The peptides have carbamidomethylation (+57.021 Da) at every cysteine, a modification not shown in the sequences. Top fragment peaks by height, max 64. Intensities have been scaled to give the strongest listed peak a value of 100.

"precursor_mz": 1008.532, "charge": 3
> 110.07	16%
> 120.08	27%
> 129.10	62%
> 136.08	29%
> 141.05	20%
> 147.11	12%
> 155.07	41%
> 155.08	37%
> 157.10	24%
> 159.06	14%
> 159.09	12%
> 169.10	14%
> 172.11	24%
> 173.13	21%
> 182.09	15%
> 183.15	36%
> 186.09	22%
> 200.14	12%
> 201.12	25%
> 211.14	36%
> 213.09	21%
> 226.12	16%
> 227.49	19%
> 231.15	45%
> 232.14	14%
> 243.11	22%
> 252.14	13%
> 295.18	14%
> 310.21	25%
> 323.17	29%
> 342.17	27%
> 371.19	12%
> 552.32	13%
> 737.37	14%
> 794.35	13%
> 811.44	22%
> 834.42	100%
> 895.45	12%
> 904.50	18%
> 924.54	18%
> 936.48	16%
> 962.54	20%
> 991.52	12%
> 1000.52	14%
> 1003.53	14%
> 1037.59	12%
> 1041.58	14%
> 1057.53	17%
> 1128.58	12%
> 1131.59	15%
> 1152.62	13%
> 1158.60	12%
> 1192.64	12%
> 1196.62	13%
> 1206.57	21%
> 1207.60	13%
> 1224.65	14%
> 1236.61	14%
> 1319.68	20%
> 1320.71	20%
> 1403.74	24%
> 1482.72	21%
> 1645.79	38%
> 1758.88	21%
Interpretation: VGGQPLVLEQMLIYYLDEKPPQFSMK
Confidence in the match: near certain
Molecular formula: C140H219N31O39S2
Monoisotopic mass: 3022.5548 Da
Matched intensity: 43%
Bonds covered: 13 of 25
Protein: Tumor-associated calcium signal transducer 2 (TACSTD2, F1MSN2)
Position in protein: 242-267
Organism: Bos taurus
Peak assignments: 834.42 y(7), 129.10 a(2), 1645.79 y(13), 136.08 immonium Y, 323.17 int PPQ, 120.08 immonium F, 342.17 b(4), 310.21 int PLV, 157.10 b(2), 243.11 int GGQ, 1482.72 y(12), 1758.88 y(14), 1206.57 y(10), 1319.68 y(11), 1057.53 y(17)-NH3(2+), 936.48 y(15)(2+), 737.37 y(6), 1236.61 y(20)(2+), 1152.62 b(11), 552.32 b(6), 371.19 int LEQ, 1192.64 b(21)(2+), 147.11 y(1)

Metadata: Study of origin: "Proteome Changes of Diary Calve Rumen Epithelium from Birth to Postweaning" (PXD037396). Taxonomy: Bos taurus. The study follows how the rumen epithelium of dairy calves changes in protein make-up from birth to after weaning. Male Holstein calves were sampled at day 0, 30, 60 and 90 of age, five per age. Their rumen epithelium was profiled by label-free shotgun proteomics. Sample conditions: strain: Holstein; material: rumen epithelium. Protease used: trypsin. MS2 spectra: HCD, acquired on Q Exactive HF.